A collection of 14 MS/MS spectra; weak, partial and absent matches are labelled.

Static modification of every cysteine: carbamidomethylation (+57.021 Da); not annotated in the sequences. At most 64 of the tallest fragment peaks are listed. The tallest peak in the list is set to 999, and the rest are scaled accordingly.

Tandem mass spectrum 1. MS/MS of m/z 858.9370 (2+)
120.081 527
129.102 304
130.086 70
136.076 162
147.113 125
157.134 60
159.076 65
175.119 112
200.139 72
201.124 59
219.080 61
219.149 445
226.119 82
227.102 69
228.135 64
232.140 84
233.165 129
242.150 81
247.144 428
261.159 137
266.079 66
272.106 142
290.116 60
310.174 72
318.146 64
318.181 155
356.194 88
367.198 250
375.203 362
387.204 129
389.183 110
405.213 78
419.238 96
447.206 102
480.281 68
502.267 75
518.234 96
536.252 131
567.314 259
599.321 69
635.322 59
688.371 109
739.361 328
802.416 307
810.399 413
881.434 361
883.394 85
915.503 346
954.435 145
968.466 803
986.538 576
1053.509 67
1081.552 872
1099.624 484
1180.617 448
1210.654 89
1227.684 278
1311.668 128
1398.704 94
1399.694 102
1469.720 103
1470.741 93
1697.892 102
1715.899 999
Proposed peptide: FVASMVLSAAGDSLGYK picked at isotope +1, 99%
Peak labels:
120.081 imm. F
129.102 y1-H2O+
130.086 y1-NH3+
136.076 imm. Y
147.113 y1+
159.076 int(AS)
201.124 int(LS)
219.080 int(SM)
219.149 a2+
247.144 b2+
272.106 int(ASM-H2O)
290.116 int(ASM)
310.174 y2+
318.146 int(SMV)
318.181 b3+
367.198 y3+
387.204 b4-H2O+
389.183 int(VASM)
405.213 b4+
480.281 y4+
536.252 b5+
567.314 y5+
635.322 b6+
739.361 y7+
810.399 y8+
881.434 y9+
968.466 y10+
1081.552 y11+
1180.617 y12+
1311.668 y13+
1398.704 y14+
1469.720 y15+

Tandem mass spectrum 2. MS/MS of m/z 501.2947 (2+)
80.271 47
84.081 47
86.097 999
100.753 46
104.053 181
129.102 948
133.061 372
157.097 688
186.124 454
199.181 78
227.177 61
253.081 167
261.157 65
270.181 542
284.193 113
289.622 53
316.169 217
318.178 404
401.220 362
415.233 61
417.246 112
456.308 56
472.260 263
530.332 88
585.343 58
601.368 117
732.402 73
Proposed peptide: [+43.0058]-LLMALVGKN, 90%
Peak labels:
84.081 imm. K-NH3
86.097 imm. L/I
104.053 imm. M
129.102 a1+
133.061 y1+
157.097 b1+
186.124 int(GK)
261.157 y2+
270.181 b2+
316.169 int(LMA)
318.178 y3+
401.220 b3+
417.246 y4+
472.260 b4+
530.332 y5+
585.343 b5+
601.368 y6+
732.402 y7+

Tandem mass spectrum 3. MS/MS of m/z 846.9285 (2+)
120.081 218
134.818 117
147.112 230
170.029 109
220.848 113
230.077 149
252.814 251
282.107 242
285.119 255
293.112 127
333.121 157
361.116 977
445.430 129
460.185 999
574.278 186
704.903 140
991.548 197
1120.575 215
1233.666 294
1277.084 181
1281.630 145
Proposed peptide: [+43.0058]-ADMVIEAVFEDLGIK, 40%
Peak labels:
120.081 imm. F
147.112 y1+
230.077 b2+
333.121 a3+
361.116 b3+
460.185 b4+
991.548 y9+
1120.575 y10+
1233.666 y11+

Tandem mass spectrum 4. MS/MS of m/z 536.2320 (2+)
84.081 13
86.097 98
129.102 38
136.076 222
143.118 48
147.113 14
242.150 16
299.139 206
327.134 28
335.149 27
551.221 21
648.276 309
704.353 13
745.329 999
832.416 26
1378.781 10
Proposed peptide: YYPPSECR, 99%
Peak labels:
136.076 imm. Y
299.139 a2+
327.134 b2+
335.149 y2+
551.221 y4+
648.276 y5+
745.329 y6+

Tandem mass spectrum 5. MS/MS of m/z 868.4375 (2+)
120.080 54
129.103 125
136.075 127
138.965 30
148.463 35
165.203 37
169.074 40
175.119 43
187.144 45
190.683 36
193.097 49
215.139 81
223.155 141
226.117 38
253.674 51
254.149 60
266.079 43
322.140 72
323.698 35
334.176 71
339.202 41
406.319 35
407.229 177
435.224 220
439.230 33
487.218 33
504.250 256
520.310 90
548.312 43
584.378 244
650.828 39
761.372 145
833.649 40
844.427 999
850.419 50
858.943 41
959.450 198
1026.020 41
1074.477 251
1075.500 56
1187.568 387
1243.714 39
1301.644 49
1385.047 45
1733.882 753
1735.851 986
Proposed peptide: LTGYLLDDPKDNQSR picked at isotope +1, 99%
Peak labels:
136.075 imm. Y
175.119 y1+
187.144 a2+
215.139 b2+
254.149 b3-H2O+
322.140 int(TGY)
334.176 int(GYL)
407.229 a4+
435.224 b4+
487.218 y4-NH3+
504.250 y4+
520.310 a5+
548.312 b5+
650.828 y11++
844.427 y7+
858.943 precursor-H2O++
959.450 y8+
1074.477 y9+
1187.568 y10+

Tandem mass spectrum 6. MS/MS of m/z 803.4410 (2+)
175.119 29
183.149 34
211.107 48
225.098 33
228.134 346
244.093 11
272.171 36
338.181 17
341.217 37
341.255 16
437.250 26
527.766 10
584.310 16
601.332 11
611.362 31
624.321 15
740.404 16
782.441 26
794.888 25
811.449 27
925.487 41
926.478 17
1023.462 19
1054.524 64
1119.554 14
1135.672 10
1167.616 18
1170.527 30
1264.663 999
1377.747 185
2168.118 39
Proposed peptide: VQIPIENAEHSLVR picked at isotope +1, 99%
Peak labels:
175.119 y1+
211.107 b2-NH3+
225.098 int(HS)
228.134 b2+
244.093 int(EN)
338.181 int(HSL)
341.217 b3+
437.250 int(HSLV)
527.766 y9++
584.310 y10++
611.362 y5+
624.321 y11-NH3++
740.404 y6+
811.449 y7+
925.487 y8+
1054.524 y9+
1167.616 y10+
1264.663 y11+
1377.747 y12+

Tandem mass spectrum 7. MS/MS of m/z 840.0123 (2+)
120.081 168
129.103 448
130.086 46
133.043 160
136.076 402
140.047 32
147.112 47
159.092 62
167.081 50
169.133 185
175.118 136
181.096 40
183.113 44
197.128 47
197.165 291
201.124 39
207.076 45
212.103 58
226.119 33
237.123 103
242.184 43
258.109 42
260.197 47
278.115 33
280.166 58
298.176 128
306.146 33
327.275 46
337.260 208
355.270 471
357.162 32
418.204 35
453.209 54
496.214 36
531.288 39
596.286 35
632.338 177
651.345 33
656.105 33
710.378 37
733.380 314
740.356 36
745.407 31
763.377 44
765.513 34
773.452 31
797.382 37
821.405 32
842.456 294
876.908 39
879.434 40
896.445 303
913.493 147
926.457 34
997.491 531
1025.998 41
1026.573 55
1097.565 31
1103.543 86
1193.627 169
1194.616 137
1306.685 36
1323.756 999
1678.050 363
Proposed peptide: KLIPSLLAPENLELK picked at isotope +1, 99%
Peak labels:
129.103 y1-H2O+
130.086 y1-NH3+
147.112 y1+
242.184 b2+
260.197 y2+
280.166 int(IPS-H2O)
298.176 int(IPS)
327.275 a3+
337.260 b3-H2O+
355.270 b3+
745.407 y6+
765.513 b7+
842.456 y7+
913.493 y8+
1026.573 y9+
1323.756 y12+

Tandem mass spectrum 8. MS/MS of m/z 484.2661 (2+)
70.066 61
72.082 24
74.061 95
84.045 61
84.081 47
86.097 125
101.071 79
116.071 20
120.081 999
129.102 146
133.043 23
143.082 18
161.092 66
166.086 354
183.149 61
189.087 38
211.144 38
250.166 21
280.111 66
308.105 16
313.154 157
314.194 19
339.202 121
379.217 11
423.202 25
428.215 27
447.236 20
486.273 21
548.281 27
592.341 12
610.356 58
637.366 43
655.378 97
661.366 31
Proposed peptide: TSKPIQFF, 25%
Peak labels:
70.066 imm. P
74.061 a1+
84.045 imm. Q-NH3
84.081 imm. K-NH3
86.097 imm. L/I
101.071 imm. Q
120.081 imm. F
161.092 a2+
166.086 y1+
183.149 int(PI-CO)
189.087 b2+
211.144 int(PI)
313.154 y2+
339.202 int(PIQ)
423.202 y3-H2O+
486.273 int(PIQF)
637.366 b6-H2O+
655.378 b6+

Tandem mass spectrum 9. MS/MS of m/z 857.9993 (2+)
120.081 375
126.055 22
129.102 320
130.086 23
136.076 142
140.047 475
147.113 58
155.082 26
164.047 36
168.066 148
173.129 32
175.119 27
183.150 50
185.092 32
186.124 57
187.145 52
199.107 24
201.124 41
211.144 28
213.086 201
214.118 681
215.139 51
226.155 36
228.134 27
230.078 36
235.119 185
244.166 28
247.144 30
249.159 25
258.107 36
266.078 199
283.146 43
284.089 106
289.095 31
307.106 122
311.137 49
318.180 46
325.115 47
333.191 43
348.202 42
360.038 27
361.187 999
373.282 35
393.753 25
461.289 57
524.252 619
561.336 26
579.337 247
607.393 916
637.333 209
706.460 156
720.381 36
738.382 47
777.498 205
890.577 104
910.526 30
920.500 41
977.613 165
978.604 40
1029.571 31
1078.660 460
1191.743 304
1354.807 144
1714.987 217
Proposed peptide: [+43.0058]-AVFYLTSLAVPHLIK, 90%
Peak labels:
120.081 imm. F
129.102 y1-H2O+
130.086 y1-NH3+
136.076 imm. Y
147.113 y1+
173.129 int(SL-CO)
186.124 a2+
187.145 int(LT-CO)
201.124 int(SL)
214.118 b2+
215.139 int(LT)
235.119 int(PH)
247.144 int(VF)
283.146 int(FY-CO)
311.137 int(FY)
333.191 a3+
348.202 int(PHL)
361.187 b3+
373.282 y3+
461.289 int(PHLI)
524.252 b4+
607.393 y5+
637.333 b5+
706.460 y6+
738.382 b6+
777.498 y7+
890.577 y8+
977.613 y9+
1078.660 y10+
1191.743 y11+
1354.807 y12+
1714.987 precursor+

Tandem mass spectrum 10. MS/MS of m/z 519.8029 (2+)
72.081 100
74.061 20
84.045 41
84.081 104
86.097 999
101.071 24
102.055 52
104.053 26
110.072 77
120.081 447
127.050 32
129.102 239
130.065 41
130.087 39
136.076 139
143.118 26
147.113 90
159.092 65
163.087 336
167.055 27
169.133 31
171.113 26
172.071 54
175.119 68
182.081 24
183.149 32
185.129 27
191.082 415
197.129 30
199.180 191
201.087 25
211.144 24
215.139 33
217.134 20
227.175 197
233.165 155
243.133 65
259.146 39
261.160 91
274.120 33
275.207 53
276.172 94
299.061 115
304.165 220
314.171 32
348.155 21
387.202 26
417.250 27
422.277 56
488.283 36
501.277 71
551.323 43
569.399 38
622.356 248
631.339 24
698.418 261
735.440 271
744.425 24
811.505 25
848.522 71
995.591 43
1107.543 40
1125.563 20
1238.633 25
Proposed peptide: [+43.0058]-FLIAEFKK, 90%
Peak labels:
84.045 imm. E-H2O
84.081 imm. K-NH3
86.097 imm. L/I
102.055 imm. E
120.081 imm. F
129.102 y1-H2O+
130.087 y1-NH3+
147.113 y1+
163.087 a1+
185.129 int(IA)
191.082 b1+
199.180 int(LI-CO)
201.087 int(AE)
227.175 int(LI)
275.207 y2+
276.172 a2+
304.165 b2+
314.171 int(IAE)
348.155 int(AEF)
417.250 b3+
422.277 y3+
488.283 b4+
551.323 y4+
622.356 y5+
735.440 y6+
848.522 y7+

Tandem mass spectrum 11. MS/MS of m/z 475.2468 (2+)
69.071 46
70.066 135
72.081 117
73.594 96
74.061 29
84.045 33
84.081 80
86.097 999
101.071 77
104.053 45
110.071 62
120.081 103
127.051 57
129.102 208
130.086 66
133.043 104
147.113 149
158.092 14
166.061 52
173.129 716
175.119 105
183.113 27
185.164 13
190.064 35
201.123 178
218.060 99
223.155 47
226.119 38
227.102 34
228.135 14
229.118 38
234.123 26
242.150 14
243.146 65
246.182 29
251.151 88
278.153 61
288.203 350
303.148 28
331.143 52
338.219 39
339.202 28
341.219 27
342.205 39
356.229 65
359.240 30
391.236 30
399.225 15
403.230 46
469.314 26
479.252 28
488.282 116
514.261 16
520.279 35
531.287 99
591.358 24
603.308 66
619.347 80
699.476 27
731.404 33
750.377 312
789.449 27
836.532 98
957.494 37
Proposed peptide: CGIVEIMK, 98%
Peak labels:
72.081 imm. V
84.045 imm. E-H2O
84.081 imm. K-NH3
86.097 imm. L/I
104.053 imm. M
129.102 y1-H2O+
130.086 y1-NH3+
133.043 a1+
147.113 y1+
190.064 a2+
218.060 b2+
278.153 y2+
303.148 a3+
331.143 b3+
391.236 y3+
399.225 int(GIVE)
520.279 y4+
619.347 y5+
789.449 y7+

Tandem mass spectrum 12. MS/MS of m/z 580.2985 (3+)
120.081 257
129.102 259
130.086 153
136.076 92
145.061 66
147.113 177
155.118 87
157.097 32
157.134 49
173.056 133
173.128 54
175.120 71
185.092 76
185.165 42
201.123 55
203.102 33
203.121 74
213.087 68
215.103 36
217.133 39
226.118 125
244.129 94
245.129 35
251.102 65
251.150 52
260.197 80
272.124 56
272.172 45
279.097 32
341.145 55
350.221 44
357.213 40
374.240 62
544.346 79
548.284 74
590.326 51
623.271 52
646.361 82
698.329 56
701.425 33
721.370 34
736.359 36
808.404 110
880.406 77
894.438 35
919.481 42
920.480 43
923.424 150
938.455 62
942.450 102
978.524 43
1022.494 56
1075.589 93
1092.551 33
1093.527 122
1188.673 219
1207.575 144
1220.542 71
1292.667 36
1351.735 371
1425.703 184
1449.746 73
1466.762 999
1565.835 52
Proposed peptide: DGVDYIRPYDVANLK picked at isotope +1, 99%
Peak labels:
129.102 y1-H2O+
130.086 y1-NH3+
136.076 imm. Y
145.061 a2+
147.113 y1+
157.097 int(GV)
173.056 b2+
215.103 int(VD)
244.129 a3+
251.102 int(DY-CO)
260.197 y2+
272.124 b3+
279.097 int(DY)
357.213 y3-NH3+
374.240 y3+
544.346 y5+
548.284 int(DYIR)
919.481 y8+
920.480 y8+ M+1
1075.589 y9+
1188.673 y10+
1351.735 y11+
1449.746 y12-NH3+
1466.762 y12+
1565.835 y13+

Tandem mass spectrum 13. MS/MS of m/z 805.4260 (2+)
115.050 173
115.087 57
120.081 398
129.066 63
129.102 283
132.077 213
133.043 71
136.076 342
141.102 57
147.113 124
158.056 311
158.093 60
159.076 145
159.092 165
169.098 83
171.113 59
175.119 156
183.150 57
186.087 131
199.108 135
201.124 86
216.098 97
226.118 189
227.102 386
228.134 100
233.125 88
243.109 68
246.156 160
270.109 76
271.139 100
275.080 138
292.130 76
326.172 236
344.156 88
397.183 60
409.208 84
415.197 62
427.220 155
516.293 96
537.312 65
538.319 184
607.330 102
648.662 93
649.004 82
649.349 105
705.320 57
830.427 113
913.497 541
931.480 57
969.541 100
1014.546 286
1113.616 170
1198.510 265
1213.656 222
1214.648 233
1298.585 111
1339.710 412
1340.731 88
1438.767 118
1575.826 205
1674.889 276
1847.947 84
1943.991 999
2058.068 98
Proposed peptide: [+43.0058]-NLPEVTPEALEQVK, 40%
Peak labels:
129.102 y1-H2O+
147.113 y1+
158.056 b1+
271.139 b2+
913.497 y8+
1014.546 y9+
1113.616 y10+
1339.710 y12+

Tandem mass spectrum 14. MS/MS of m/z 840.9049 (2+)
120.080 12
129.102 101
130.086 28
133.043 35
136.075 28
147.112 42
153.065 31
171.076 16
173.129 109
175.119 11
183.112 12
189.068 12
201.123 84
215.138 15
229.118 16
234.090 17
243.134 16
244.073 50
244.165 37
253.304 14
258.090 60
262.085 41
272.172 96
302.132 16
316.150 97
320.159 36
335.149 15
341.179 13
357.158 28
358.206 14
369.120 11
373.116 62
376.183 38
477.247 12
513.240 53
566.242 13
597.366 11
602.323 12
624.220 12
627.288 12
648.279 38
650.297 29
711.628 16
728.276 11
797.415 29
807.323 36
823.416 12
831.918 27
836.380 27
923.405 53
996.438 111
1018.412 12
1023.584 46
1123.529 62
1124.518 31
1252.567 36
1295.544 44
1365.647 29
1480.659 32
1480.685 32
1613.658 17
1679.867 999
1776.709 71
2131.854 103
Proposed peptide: SIDLESLSWHHGGDK, 99%
Peak labels:
129.102 y1-H2O+
130.086 y1-NH3+
147.112 y1+
173.129 a2+
183.112 b2-H2O+
201.123 b2+
302.132 y3-NH3+
316.150 b3+
376.183 y4+
513.240 y5+
627.288 b6-H2O+
650.297 y6+
836.380 y7+
923.405 y8+
1123.529 y10+
1252.567 y11+
1365.647 y12+
1480.685 y13+

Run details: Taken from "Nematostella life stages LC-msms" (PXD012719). The sample was taken from Nematostella vectensis. The study compares proteomes, especially toxin abundances, across life stages of the sea anemone Nematostella vectensis. Unfertilized eggs (4 replicates) were re-run separately from other stages to avoid carry-over of abundant adult toxins, and one adult female sample was re-run for comparability with the earlier dataset. Proteins were cut into peptides with trypsin. The data come from Q Exactive. Fragments with a clear isotope pattern were recalculated as singly charged ions.